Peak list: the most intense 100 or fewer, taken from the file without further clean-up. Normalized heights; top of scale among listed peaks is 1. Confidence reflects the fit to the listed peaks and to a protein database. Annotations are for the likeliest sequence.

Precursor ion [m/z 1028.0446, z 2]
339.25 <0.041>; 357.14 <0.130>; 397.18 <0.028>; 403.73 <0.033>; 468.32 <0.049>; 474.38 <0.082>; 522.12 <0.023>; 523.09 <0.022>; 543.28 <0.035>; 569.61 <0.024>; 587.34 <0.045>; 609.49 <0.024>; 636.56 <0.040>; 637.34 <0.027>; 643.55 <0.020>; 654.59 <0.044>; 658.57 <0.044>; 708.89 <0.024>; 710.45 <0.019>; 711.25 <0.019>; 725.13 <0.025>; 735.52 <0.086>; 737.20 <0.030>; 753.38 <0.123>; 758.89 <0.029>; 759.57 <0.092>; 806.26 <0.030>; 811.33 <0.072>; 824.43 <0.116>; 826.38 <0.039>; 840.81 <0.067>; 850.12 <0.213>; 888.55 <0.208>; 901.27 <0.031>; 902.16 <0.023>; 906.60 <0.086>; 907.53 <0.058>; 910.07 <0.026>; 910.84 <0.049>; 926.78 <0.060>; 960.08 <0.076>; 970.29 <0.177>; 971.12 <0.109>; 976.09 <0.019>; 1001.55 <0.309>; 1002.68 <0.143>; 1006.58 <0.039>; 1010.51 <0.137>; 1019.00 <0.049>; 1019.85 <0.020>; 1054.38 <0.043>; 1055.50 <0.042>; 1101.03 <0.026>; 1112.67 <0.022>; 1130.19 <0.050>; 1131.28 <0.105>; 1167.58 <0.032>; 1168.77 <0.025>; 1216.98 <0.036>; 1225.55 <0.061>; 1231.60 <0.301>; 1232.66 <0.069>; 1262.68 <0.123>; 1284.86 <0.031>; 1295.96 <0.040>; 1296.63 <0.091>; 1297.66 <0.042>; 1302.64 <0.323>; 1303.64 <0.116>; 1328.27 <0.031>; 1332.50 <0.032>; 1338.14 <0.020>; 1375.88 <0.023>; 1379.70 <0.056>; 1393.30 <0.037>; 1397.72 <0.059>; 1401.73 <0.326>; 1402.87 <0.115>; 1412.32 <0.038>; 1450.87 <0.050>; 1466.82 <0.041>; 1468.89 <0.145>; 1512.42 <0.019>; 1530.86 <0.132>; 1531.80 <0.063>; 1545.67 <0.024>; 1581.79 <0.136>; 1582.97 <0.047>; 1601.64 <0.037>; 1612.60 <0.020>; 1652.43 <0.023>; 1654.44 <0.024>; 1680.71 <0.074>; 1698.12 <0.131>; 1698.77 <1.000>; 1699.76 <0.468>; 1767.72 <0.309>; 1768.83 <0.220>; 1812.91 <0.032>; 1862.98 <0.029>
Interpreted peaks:
  339.25 b3-H2O
  357.14 b3
  474.38 y4
  587.34 y5
  753.38 b7
  759.57 y7
  824.43 b8
  850.12 y16++
  888.55 y8
  906.60 y17++
  1001.55 y9
  1002.68 y9 M+1
  1019.00 parent-H2O++
  1054.38 b10
  1167.58 b11
  1168.77 b11 M+1
  1231.60 y11
  1232.66 y11 M+1
  1296.63 b12
  1297.66 b12 M+1
  1302.64 y12
  1303.64 y12 M+1
  1379.70 b13-H2O
  1397.72 b13
  1401.73 y13
  1402.87 y13 M+1
  1468.89 b14
  1530.86 y14
  1531.80 y14 M+1
  1581.79 b15
  1582.97 b15 M+1
  1698.77 y16
  1699.76 y16 M+1
  1767.72 b17
  1768.83 b17 M+1
  1862.98 b18-H2O
Possible peptides:
* DKIPAEVATEIETAIADLR - 0.99
Mods: none | Monoisotopic mass: 2054.0895 Da | Precursor error: -7.2 ppm | Share of listed intensity explained: 67% | Bonds covered: 13 of 18 | Taxon: Oryza sativa | Measured neutral mass: 2054.075 Da | Residues the ladder does not order: D1-K2, P4-A5, T9-E10, A16-D17, L18-R19

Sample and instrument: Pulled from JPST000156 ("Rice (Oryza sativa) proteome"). Origin (species): Oryza sativa. The sample: material: undifferentiated cultured cells; extract: tryptic digest; fraction: IEF fraction 1. Digest: trypsin. These spectra were measured on LTQ Orbitrap. Fragments were measured at unit resolution, so match them within 0.5 m/z.